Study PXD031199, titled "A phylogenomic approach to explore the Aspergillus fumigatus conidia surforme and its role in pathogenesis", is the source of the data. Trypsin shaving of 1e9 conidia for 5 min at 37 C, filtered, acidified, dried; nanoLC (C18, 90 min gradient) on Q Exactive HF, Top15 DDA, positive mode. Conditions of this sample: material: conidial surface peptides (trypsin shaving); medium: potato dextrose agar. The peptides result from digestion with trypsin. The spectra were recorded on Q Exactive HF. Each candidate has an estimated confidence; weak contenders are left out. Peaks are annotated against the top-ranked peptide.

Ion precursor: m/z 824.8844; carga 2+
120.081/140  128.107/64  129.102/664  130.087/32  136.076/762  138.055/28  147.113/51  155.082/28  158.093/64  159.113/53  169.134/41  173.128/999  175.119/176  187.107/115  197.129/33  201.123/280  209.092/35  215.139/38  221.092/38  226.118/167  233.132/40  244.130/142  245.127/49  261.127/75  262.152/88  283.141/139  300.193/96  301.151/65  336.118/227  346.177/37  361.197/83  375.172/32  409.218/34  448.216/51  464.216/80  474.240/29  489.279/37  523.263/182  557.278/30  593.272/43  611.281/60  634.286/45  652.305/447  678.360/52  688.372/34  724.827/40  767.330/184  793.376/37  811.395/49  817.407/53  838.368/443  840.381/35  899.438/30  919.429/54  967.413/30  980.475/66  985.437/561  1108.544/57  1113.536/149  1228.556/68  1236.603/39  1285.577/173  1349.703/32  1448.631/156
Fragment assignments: 175.119 = y1 +R, 262.152 = y2 +S, 409.218 = y3 +F, 523.263 = y4 +N, 652.305 = y5 +E, 767.330 = y6 +D, 838.368 = y7 +A, 985.437 = y8 +F, 1113.536 = y9 +K, 1228.556 = y10 +D, 1285.577 = y11 +G, 1448.631 = y12 +Y, 724.827 = y12^2, 201.123 = b2 +SI, 811.395 = b7, 158.093 = y1-NH3, 245.127 = y2-NH3, 634.286 = y5-H2O, 346.177 = b3-H2O, 173.128 = a2, 221.092 = internal YG, 244.130 = internal DK, 301.151 = internal GDK, 336.118 = internal YGD, 448.216 = internal GDKF, 464.216 = internal YGDK, 120.081 = Imm-F, 136.076 = Imm-Y
Sequences that fit:
* SIYGDKFADENFSR (prob. 99%)
Mods: none
Chemical formula: C73H105N19O25
Theoretical neutral mass: 1647.7529 Da
Cleavages seen: 12 of 13
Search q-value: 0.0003
Precursor neutral mass: 1647.754 Da
Stretches of unproven order: S1-I2